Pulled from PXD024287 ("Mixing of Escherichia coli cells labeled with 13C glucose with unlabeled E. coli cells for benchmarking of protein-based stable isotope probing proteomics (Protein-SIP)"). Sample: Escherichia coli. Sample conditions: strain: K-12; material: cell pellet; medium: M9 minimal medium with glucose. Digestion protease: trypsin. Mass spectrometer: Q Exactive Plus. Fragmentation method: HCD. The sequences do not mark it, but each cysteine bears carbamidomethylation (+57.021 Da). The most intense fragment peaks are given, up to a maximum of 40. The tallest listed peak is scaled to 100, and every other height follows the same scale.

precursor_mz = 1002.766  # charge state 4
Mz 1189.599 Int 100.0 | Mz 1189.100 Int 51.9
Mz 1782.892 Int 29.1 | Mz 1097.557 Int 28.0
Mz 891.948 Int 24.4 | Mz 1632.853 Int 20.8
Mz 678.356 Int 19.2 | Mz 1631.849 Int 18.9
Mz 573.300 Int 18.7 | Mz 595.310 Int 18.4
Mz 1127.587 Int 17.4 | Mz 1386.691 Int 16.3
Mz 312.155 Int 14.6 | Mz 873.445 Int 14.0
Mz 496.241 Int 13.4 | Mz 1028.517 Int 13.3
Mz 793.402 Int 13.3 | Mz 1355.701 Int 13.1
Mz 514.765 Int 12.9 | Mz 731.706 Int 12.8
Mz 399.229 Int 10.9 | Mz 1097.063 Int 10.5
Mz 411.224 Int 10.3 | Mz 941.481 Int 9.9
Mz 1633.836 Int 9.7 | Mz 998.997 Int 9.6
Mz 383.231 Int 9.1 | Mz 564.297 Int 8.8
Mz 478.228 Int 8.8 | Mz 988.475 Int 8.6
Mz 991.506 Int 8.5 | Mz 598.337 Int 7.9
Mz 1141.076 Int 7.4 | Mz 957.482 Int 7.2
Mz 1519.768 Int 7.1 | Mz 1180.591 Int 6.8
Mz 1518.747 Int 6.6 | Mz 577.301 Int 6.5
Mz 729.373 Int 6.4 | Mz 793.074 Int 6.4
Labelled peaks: 312.155 = int PVD, 411.224 = int PVDV, 496.241 = int PSPVD, 514.765 = b10++, 564.297 = b11++, 573.300 = y5+, 595.310 = int PSPVDV, 598.337 = b6+, 678.356 = b13++, 729.373 = b7+, 731.706 = y21+++, 793.074 = y23+++, 793.402 = y23+++ isotope, 873.445 = y8+, 891.948 = y17++, 941.481 = y18++, 957.482 = b9+, 988.475 = y9+, 998.997 = y19++, 1028.517 = b10+, 1097.063 = y21++, 1127.587 = b11+, 1180.591 = y23-NH3++, 1189.100 = y23++, 1189.599 = y23++ isotope, 1355.701 = b13+, 1386.691 = y13+, 1518.747 = b14+, 1631.849 = b15+, 1632.853 = b15+ isotope, 1782.892 = y17+
Leading candidate: NKGVQAMLDAVIDYLPSPVDVPAIN[Deamidated]GILDDGKDTPAER
Confidence: 0.85
Matched intensity: 85%
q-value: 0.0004
Stretches of unproven order: N1-A6, L8-D9, I12-D13, P16-S17, P18-V19, P22-N25, G26-D29, G31-D33, T34-R38